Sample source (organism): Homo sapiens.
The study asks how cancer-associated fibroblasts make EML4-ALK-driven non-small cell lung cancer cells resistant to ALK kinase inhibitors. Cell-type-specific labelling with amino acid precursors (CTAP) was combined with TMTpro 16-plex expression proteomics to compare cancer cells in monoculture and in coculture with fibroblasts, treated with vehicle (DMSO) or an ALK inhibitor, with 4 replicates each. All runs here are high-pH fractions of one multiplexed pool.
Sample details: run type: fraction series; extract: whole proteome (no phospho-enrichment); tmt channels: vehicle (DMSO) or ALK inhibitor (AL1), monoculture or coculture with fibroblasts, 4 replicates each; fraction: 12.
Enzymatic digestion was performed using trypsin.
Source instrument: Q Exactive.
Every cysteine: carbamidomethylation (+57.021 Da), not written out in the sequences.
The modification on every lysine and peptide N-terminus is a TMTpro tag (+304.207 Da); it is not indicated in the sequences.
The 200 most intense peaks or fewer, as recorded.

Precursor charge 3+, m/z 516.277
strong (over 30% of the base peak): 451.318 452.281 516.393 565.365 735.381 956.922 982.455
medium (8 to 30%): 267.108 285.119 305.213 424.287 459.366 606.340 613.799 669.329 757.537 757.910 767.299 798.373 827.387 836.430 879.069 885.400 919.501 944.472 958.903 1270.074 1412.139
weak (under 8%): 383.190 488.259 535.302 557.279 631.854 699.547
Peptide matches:
1) FLPSELRDEH	0.99
Mods: only the fixed ones
Formula: C63[13C]7H108N16[15N]2O21
Backbone bonds with an ion: 6 of 9
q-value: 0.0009
Protein: Talin-1 (TLN1, Q9Y490)
Residues: 2532-2541
Organism: Homo sapiens
Precursor neutral mass: 1545.809 Da
Fragment annotation: 267.108 [y2-H2O] | 285.119 [y2] | 305.213 [intact tag] | 424.287 [a1] | 452.281 [b1] | 565.365 [b2] | 631.854 [b8^2+] | 669.329 [y5] | 798.373 [y6] | 885.400 [y7] | 982.455 [y8]